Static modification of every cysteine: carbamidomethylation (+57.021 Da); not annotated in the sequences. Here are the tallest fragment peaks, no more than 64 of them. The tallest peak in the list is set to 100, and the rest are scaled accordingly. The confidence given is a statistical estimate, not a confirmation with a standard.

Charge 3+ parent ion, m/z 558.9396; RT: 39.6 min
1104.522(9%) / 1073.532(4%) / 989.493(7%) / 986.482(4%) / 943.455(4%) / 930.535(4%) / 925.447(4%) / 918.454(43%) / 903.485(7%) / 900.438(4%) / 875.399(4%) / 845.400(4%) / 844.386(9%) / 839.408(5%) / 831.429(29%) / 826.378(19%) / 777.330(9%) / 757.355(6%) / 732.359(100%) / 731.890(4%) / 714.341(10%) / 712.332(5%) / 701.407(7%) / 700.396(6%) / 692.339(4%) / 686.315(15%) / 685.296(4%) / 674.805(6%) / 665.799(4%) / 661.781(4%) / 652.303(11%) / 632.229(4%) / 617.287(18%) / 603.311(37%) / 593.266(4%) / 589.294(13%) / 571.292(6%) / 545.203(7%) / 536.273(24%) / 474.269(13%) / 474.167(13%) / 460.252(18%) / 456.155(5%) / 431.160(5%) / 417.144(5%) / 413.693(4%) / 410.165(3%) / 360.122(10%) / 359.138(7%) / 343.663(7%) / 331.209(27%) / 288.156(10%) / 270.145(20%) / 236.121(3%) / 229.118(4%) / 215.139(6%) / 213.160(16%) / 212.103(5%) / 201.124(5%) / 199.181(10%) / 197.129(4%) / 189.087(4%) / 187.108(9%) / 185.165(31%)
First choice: LVGGPM[Oxidation]DASVEE[Methyl]EGVR
Probability correct: 0.35
Other candidates: LVGGPM[Oxidation]DASVEEE[Methyl]GVR [0.30]; LVGGPM[Oxidation]DASVE[Methyl]EEGVR [0.20]
The peaks do not settle the modification site.
Protein: Cystatin-C (CST3, P01034); Organism: Homo sapiens; Observed mass: 1673.797 Da
Annotation, taking the likeliest candidate: a2 185.165, internal SV 187.108, internal VE-28 201.124, internal GGP 212.103, b2 213.160, internal VE 229.118, y3 331.209, internal GGPM[Oxidation] 359.138, internal PM[Oxidation]D 360.122, internal GPM[Oxidation]D 417.144, internal PM[Oxidation]DA 431.160, y4 460.252, b6 571.292, y5 603.311, y12-18^2+ 665.799, y12^2+ 674.805, b7 686.315, y6-18 714.341, y6 732.359, b8 757.355, b9-18 826.378, y7 831.429, b9 844.386, y8-18 900.438, y8 918.454, b10-18 925.447, b10 943.455, y9 989.493, y10 1104.522

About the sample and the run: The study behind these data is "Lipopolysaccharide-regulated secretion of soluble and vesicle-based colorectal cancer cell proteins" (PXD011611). Taxonomy: Homo sapiens. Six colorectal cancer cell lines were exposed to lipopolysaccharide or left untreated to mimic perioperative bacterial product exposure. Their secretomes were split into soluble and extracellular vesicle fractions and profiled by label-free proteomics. Conditions of this sample: health: colorectal cancer. Enzyme used for proteolysis: trypsin. Data were collected with HCD fragmentation on Q Exactive.